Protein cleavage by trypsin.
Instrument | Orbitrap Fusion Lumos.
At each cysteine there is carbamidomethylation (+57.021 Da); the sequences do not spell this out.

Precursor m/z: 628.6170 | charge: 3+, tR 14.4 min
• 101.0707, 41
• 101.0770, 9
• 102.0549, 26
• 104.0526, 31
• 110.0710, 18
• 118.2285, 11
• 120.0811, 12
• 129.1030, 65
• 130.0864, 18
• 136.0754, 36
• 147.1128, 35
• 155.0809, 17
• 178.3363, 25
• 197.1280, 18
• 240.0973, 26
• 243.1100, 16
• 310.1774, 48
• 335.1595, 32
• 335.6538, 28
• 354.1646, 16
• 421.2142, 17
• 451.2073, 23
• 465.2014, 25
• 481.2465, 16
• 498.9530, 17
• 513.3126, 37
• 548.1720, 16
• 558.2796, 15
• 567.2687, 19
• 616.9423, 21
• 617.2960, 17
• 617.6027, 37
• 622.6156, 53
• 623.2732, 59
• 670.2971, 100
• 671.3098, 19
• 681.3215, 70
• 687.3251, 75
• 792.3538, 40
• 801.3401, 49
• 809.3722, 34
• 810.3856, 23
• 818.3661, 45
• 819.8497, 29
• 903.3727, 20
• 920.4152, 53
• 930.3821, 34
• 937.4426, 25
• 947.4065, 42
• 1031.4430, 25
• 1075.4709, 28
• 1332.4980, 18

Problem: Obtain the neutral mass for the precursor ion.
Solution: Subtract 1.00728 from the m/z and multiply the result by 3: 1882.829 Da.

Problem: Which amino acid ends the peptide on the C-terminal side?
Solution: Lysine, written K.

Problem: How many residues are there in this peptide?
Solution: Residue count: 14.

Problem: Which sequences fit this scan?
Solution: QLRCEMEQQNQEYK
Probability: 99%

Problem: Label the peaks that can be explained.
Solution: [(101.07, "a1"), (102.05, "imm. E"), (104.05, "imm. M"), (129.10, "y1-H2O"), (130.09, "y1-NH3"), (136.08, "imm. Y"), (147.11, "y1"), (243.11, "QN internal"), (310.18, "y2"), (335.16, "b5-H2O++"), (335.65, "b5-NH3++"), (421.21, "y3-H2O"), (465.20, "b7-H2O++"), (558.28, "b4"), (567.27, "y4"), (622.62, "prec-H2O+++"), (670.30, "b5-NH3"), (681.32, "y5"), (687.33, "b5"), (792.35, "y6-NH3"), (801.34, "b6-NH3"), (809.37, "y6"), (818.37, "b6"), (920.42, "y7-NH3"), (930.38, "b7-NH3"), (937.44, "y7"), (947.41, "b7"), (1075.47, "b8")]

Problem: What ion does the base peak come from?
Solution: mz=670.2971; ion=b5-NH3; description=the first 5 residues (QLRCE), charge 1+ after loss of ammonia

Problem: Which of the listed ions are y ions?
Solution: y1, y2, y4, y5, y6 and y7.